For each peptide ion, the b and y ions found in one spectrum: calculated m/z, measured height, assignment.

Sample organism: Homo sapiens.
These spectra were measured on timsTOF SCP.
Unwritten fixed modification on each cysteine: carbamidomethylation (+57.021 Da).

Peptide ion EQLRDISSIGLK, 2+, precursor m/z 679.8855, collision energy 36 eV
317.218 100 y3+
430.302 37 y4+
517.334 48 y5+
604.366 98 y6+
755.405 27 b6+
929.469 68 b8+
1099.574 40 b10+
1212.658 60 b11+

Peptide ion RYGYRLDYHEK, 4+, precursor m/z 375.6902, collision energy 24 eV
276.155 15 y2+
288.642 22 y4++
320.172 15 b2+
348.682 35 b5++
377.193 26 b3+
405.224 34 b6++
413.214 19 y3+
462.738 100 b7++
540.257 18 b4+
544.270 41 b8++
576.278 17 y4+
590.791 25 y9++
612.799 14 b9++
691.305 17 y5+
809.442 15 b6+

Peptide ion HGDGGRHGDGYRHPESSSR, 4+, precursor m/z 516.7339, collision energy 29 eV
310.115 37 b3+
331.659 54 y6++
349.183 51 y3+
424.158 38 b5+
436.215 78 y4+
445.187 49 b9++
478.239 68 y8++
565.258 42 y5+
580.259 25 b6+
588.281 100 y10++
633.280 40 b12++
662.310 33 y6+
674.305 52 y12++
701.809 42 b13++
742.835 38 y13++
799.369 27 y7+
945.405 8 b18++

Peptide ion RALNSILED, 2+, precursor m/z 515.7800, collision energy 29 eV
376.171 68 y3+
455.272 17 b4+
542.305 100 b5+
655.389 68 b6+
768.473 59 b7+
897.515 66 b8+

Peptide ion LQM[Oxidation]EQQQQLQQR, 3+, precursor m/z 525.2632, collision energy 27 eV
242.150 43 b2+
303.178 100 y2+
389.185 22 b3+
431.236 28 y3+
518.228 46 b4+
544.320 43 y4+
646.286 39 b5+
672.379 46 y5+
774.345 41 b6+
800.437 33 y6+
902.404 32 b7+
928.496 18 y7+

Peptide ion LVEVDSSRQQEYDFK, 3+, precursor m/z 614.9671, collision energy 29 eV
294.181 50 y2+
342.202 44 b3+
556.298 19 b5+
572.271 49 y4+
644.302 64 y10++
701.314 10 y5+
701.815 51 y11++
730.362 39 b7+
751.350 80 y12++
815.871 100 y13++
865.405 34 y14++

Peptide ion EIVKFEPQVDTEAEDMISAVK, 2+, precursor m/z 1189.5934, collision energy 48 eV
470.297 100 b4+
617.366 78 b5+
648.375 71 y6+
746.408 65 b6+
892.444 9 y8+
1070.588 98 b9+

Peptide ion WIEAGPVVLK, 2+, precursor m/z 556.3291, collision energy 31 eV
260.197 59 y2+
300.171 100 b2+
359.265 75 y3+
429.213 46 b3+
555.386 93 y5+
612.408 72 y6+
683.445 66 y7+
812.488 80 y8+
925.572 80 y9+

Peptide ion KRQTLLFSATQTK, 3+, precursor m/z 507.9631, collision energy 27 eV
370.742 100 b6++
413.262 38 b3+
477.267 9 y4+
487.793 41 b8++
548.304 39 y5+
627.394 24 b5+
635.336 48 y6+
740.478 43 b6+
782.404 19 y7+
974.578 41 b8+